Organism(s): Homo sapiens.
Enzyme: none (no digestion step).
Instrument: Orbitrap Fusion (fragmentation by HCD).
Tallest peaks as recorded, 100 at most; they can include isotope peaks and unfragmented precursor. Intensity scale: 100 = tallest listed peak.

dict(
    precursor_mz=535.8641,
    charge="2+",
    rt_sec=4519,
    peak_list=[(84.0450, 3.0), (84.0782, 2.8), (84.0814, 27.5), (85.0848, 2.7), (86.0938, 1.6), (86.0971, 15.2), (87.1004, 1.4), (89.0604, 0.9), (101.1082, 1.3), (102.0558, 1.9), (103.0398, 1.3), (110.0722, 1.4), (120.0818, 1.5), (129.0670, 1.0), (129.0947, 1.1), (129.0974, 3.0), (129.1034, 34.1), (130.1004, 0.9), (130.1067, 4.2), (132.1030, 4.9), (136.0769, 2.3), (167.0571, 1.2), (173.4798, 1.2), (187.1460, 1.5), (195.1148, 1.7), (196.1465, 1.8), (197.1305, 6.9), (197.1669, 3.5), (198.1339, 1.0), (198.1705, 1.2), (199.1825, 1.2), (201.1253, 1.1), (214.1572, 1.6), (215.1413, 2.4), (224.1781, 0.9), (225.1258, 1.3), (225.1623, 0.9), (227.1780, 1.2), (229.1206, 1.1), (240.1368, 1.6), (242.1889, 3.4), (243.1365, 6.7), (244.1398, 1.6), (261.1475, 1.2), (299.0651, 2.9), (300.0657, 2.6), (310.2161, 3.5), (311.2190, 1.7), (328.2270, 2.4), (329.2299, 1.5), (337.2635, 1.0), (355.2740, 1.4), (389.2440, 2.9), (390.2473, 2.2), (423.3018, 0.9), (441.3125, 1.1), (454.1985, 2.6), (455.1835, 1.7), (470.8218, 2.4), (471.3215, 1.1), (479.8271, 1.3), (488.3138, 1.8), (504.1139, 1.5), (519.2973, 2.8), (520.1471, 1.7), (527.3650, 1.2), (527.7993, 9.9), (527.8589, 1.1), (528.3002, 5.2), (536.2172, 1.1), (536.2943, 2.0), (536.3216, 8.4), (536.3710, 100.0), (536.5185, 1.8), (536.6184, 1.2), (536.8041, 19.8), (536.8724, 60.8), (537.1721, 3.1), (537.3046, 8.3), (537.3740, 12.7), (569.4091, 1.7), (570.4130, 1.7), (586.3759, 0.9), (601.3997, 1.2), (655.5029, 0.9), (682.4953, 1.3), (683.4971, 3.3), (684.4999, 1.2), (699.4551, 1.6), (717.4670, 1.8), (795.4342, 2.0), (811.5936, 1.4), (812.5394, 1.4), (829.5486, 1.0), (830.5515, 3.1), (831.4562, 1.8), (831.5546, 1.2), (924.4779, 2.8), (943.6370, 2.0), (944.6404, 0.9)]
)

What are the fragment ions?
132.1030 y1+, 261.1475 y2+, 389.2440 y3+, 829.5486 y7+, 242.1889 b2+, 355.2740 b3+, 569.4091 b5+, 682.4953 b6+, 243.1365 y2-H2O+, 224.1781 b2-H2O+, 225.1623 b2-NH3+, 337.2635 b3-H2O+, 101.1082 a1+, 84.0450 immonium E-H2O, 84.0814 immonium K-NH3, 86.0971 immonium L/I, 102.0558 immonium E, 85.0848 immonium K-NH3 isotope, 87.1004 immonium L/I isotope, 244.1398 y2-H2O+ isotope

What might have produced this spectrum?
KLLTLIKEL
Conf.: 99%